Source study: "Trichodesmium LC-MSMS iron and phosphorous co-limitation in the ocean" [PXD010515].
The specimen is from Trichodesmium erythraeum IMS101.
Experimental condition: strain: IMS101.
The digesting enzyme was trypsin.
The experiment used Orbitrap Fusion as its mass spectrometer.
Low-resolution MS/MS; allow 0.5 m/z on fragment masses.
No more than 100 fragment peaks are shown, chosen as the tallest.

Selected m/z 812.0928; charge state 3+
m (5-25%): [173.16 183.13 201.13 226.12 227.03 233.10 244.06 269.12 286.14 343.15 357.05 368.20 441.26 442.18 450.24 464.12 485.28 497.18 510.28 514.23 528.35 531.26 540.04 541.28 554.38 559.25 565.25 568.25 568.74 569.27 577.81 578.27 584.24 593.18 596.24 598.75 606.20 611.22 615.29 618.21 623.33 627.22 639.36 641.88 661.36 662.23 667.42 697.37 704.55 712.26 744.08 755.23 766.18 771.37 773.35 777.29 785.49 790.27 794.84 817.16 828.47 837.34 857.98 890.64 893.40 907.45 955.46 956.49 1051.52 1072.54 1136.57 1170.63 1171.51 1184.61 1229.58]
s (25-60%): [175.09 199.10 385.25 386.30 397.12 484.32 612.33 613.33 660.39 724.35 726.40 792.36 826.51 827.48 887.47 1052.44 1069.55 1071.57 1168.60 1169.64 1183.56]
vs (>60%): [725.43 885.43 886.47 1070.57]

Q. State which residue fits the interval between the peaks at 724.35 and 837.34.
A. A gap of 112.99 fits leucine or isoleucine (L/I), residue mass 113.08.

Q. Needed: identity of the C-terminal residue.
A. It is arginine (R).

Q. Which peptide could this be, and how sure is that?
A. IFM[+15.9949]SNDITQSLVNETIQVPIR
Estimated confidence: 99%
Close rivals: none found

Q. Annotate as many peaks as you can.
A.
ion	m/z
y1	175.09
y3	385.25
y4	484.32
y5	612.33
y6	725.43
y7	826.51
y8	955.46
y9	1069.55
y10	1168.60
y11(2+)	641.88
b6	724.35
b7	837.34
y3-17	368.20
y9-18	1051.52
a2	233.10
y6 13C	726.40
y10 13C	1169.64

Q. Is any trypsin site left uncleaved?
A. There are none.

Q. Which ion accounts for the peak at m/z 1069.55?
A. It is y9 at m/z 1069.55: the last 9 residues (NETIQVPIR), charge 1+.